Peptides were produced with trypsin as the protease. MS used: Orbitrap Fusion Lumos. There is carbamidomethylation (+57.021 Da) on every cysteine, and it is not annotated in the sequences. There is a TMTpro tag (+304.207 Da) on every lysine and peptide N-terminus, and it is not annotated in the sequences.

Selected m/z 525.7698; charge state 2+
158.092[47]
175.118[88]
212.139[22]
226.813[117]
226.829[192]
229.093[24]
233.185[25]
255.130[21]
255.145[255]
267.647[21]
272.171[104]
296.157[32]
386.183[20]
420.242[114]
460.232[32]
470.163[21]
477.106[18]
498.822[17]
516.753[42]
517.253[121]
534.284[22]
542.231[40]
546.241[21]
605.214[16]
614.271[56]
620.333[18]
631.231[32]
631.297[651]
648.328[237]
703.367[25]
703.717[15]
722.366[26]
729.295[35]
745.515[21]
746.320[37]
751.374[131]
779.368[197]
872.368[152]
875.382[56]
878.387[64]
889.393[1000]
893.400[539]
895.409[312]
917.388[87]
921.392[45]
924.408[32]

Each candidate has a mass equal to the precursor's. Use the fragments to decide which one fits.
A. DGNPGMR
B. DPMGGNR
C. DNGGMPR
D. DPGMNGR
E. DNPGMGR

DNGGMPR, listed as C.

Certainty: 0.99
Fragment matches:
631.297 → y6
255.145 → y2-NH3
648.328 → b4
779.368 → b5
751.374 → a5
517.253 → y5
420.242 → b1
272.171 → y2
175.118 → y1
614.271 → y6-NH3
158.092 → y1-NH3
460.232 → y4
229.093 → internal NGG
534.284 → b2
386.183 → y3-NH3
620.333 → a4